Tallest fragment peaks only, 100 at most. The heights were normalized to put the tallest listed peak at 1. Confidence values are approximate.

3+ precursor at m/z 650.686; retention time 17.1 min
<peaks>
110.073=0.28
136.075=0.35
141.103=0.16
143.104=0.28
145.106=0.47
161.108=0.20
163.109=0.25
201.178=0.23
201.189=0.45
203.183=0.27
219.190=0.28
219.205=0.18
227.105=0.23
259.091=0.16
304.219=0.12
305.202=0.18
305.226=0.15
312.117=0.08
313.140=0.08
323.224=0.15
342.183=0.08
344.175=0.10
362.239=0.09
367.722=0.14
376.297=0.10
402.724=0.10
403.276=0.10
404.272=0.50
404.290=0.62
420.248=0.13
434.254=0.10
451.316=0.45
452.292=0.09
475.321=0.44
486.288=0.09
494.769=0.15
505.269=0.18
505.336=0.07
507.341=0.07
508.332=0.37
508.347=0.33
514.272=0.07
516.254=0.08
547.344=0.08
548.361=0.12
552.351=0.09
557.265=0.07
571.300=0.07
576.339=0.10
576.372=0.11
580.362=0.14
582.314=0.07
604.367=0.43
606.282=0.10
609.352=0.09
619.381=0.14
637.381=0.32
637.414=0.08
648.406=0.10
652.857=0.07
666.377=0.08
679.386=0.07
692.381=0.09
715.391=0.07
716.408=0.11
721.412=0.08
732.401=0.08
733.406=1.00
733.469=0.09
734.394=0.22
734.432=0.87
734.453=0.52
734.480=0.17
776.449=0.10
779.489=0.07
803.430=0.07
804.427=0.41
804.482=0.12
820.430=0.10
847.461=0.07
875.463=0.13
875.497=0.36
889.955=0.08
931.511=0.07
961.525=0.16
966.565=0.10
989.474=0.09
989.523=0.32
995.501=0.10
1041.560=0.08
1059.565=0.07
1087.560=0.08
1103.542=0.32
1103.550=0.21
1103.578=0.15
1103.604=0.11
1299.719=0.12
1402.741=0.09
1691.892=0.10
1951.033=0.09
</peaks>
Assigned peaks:
451.316	y_1+ +K[iTRAQ8plex]
508.347	y_2+ +G
637.381	y_3+ +E
734.432	y_4+ +P
367.722	y_4++
609.352	y_9++
475.321	b_2+ +[iTRAQ8plex]-VA
604.367	b_3+ +E
733.406	b_4+ +E
804.427	b_5+ +A
875.463	b_6+ +A
989.523	b_7+ +N
1103.550	b_8+ +N
619.381	y_3-H2O+
715.391	b_4-H2O+
576.372	a_3+
776.449	a_5+
961.525	a_7+
Putative IDs:
1) [iTRAQ8plex]-VAEEAANNLPEGK[iTRAQ8plex]: 0.99
Molecular formula: C70[13C]14H140N22[15N]2O28
Share of listed intensity explained: 31%
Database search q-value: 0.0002
Stretches of unproven order: V1-A2

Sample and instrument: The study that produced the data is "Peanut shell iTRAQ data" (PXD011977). The sample derives from Arachis hypogaea. Sample details: run type: fraction series; material: shell; extract: high-pH reversed-phase peptide fraction; itraq channels: mixed treatment conditions. Proteins were proteolysed with trypsin. The mass spectrometer used for acquisition was TripleTOF 5600.